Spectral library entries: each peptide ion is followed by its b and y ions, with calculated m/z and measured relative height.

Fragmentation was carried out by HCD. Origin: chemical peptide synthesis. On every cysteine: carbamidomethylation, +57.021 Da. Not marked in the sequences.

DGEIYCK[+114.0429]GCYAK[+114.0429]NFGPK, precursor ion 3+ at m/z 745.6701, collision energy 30
147.113 : 30 y1
173.056 : 280 b2
244.166 : 110 y2
301.187 : 170 y3
302.098 : 1000 b3
415.182 : 120 b4
438.240 : 30 y7(2+)
448.255 : 100 y4
519.772 : 40 y8(2+)
562.298 : 180 y5
578.246 : 30 b5
628.298 : 40 y10(2+)
749.367 : 200 y11(2+)
804.436 : 180 y6
829.382 : 300 y12(2+)
875.473 : 200 y7
894.377 : 20 b13(2+)
910.914 : 470 y13(2+)
967.456 : 110 y14(2+)
1038.537 : 160 y8
1198.567 : 60 y9
1255.589 : 210 y10
1497.727 : 30 y11

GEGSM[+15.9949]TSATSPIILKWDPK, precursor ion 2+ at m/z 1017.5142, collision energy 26
147.113 : 20 y1
244.166 : 1000 y2
359.193 : 20 y3
545.272 : 50 y4
666.240 : 10 b7
673.367 : 50 y5
786.451 : 60 y6
852.455 : 10 y15(2+)
895.935 : 90 b17(2+)
924.482 : 30 y17(2+)
1109.672 : 100 y9
1196.704 : 60 y10
1248.578 : 10 b13
1297.751 : 70 y11
1368.789 : 50 y12
1455.821 : 20 y13
1790.863 : 110 b17

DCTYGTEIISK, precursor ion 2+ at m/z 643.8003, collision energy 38
147.113 : 290 y1
234.145 : 1000 y2
276.065 : 620 b2
347.229 : 650 y3
377.113 : 150 b3
460.313 : 250 y4
589.356 : 100 y5
690.403 : 140 y6
747.425 : 670 y7
910.488 : 340 y8
1011.536 : 210 y9

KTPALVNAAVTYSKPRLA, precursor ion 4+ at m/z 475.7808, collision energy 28
230.150 : 20 b2
256.166 : 20 b5(2+)
305.700 : 50 b6(2+)
327.203 : 20 b3
336.214 : 10 y6(2+)
362.721 : 40 b7(2+)
398.240 : 260 b4
417.745 : 110 y7(2+)
456.293 : 240 y4
463.933 : 20 y13(3+)
468.269 : 410 y8(2+)
511.324 : 930 b5
517.803 : 510 y9(2+)
553.322 : 710 y10(2+)
557.658 : 20 y16(3+)
584.388 : 70 y5
588.840 : 500 y11(2+)
610.392 : 150 b6
645.862 : 1000 y12(2+)
671.420 : 200 y6
695.396 : 90 y13(2+)
724.435 : 100 b7
795.472 : 20 b8
834.483 : 150 y7
849.489 : 10 b16(2+)
935.531 : 260 y8
1034.599 : 70 y9
1105.636 : 30 y10